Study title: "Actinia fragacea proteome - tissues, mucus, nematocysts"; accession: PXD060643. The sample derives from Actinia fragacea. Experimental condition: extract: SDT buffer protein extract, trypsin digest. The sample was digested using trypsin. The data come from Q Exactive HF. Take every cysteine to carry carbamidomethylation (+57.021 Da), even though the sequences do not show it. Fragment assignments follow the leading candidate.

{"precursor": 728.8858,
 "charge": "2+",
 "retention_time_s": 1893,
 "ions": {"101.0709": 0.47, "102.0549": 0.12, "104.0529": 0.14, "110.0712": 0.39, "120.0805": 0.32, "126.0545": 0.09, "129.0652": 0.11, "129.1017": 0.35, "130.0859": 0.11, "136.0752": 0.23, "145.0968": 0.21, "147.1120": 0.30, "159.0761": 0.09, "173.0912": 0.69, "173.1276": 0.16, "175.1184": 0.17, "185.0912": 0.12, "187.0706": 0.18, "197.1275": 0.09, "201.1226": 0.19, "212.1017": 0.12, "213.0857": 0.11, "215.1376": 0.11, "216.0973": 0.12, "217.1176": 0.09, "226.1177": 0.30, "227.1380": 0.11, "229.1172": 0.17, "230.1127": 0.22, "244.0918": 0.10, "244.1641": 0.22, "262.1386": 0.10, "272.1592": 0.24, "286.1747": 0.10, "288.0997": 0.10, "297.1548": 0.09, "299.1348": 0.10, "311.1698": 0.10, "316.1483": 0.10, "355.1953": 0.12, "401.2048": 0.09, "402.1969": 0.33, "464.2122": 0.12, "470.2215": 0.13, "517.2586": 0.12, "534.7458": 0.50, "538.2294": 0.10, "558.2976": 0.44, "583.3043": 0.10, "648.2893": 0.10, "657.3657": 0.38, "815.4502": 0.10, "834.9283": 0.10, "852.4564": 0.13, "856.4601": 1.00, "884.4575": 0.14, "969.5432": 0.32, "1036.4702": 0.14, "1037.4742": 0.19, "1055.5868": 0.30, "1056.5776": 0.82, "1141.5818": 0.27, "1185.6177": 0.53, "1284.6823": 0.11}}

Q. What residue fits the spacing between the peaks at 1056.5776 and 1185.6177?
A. Gap: 129.0401 | Match: glutamate (E) | Residue mass: 129.0426

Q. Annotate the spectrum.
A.
| m/z | ion |
|---|---|
| 101.0709 | imm Q |
| 102.0549 | imm E |
| 145.0968 | a2 |
| 159.0761 | y2-H2O |
| 173.0912 | b2 |
| 173.1276 | int. SI-CO |
| 201.1226 | int. SI |
| 226.1177 | int. PQ |
| 229.1172 | int. VE |
| 244.1641 | a3 |
| 272.1592 | b3 |
| 297.1548 | int. PQA |
| 316.1483 | int. VES |
| 401.2048 | b4 |
| 402.1969 | y4 |
| 470.2215 | b5-H2O |
| 558.2976 | y5 |
| 583.3043 | b6-H2O |
| 657.3657 | y6 |
| 856.4601 | y8 |
| 969.5432 | y9 |
| 1055.5868 | b10 |
| 1056.5776 | y10 |
| 1185.6177 | y11 |
| 1284.6823 | y12 |

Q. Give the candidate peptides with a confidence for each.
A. TAVESIQAVRPQAS, 90%